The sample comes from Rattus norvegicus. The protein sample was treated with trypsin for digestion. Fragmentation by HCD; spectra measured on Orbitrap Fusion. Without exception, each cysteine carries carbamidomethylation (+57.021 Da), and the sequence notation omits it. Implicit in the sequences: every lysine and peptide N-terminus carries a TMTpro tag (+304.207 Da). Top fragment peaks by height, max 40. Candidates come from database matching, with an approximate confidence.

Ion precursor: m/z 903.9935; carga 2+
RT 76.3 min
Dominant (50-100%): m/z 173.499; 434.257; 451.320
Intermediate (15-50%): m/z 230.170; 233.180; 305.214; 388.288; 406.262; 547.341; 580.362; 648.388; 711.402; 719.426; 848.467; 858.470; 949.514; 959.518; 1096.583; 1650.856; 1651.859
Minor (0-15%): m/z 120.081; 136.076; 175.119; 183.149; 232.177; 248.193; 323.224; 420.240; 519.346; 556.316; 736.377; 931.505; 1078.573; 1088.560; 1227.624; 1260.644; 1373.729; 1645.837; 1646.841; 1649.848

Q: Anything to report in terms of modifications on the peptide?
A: No reportable modification.

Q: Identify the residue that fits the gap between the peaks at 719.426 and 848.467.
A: The match is glutamate (E): gap 129.041, residue mass 129.043.

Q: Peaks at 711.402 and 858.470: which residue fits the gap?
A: The gap equals 147.068 and corresponds to phenylalanine (F), which has a residue mass of 147.068.

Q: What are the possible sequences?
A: EITAETFMEK (high)

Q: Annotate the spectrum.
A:
- 434.26: b1
- 451.32: y1
- 547.34: b2
- 305.21: whole tag
- 848.47: b5
- 711.40: y3
- 648.39: b3
- 719.43: b4
- 580.36: y2
- 949.51: b6
- 406.26: a1
- 1096.58: b7
- 858.47: y4
- 959.52: y5
- 1078.57: b7-H2O
- 931.51: b6-H2O
- 120.08: F immonium
- 1373.73: y9
- 1260.64: y8
- 519.35: a2
- 1088.56: y6
- 1227.62: b8

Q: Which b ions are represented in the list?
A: b1, b2, b3, b4, b5, b6, b7 and b8.